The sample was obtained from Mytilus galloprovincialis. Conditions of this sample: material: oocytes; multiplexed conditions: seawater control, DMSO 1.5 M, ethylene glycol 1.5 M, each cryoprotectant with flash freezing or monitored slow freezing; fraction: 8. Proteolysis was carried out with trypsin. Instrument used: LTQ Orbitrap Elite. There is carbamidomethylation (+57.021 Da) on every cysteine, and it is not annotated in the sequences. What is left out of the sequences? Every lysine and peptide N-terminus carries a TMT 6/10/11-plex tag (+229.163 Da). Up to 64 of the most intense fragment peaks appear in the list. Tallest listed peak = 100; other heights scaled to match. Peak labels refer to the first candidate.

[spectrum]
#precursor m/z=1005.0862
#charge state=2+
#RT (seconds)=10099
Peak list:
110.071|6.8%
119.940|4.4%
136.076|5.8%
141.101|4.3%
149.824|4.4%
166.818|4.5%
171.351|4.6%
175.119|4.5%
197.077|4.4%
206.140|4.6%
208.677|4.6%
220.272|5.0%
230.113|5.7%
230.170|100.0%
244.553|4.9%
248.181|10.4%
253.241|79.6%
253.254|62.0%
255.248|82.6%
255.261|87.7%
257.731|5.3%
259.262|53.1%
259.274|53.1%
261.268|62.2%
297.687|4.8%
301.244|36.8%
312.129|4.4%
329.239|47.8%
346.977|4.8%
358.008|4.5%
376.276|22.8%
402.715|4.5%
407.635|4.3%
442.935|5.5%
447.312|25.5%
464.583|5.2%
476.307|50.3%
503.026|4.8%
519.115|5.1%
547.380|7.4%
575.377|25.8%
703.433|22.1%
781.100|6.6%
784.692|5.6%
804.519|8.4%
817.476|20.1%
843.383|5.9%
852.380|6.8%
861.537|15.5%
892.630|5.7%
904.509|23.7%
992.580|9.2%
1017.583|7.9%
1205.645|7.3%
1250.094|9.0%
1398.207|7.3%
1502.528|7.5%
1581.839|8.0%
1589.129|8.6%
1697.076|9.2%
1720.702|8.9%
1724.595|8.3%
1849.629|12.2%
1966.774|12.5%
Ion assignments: 376.276 = y1, 447.312 = y2, 804.519 = y5, 861.537 = y6, 992.580 = y7, 329.239 = b1, 476.307 = b2, 575.377 = b3, 703.433 = b4, 817.476 = b5, 904.509 = b6, 1017.583 = b7, 1205.645 = b9, 301.244 = a1, 547.380 = a3, 230.170 = intact tag
Assignment: VFVQNSIMGPFIAK - tentative; or VFVQNSIMGPFLAK - tentative
The sequence fits with Ile and with Leu.
Precursor neutral mass: 2008.158 Da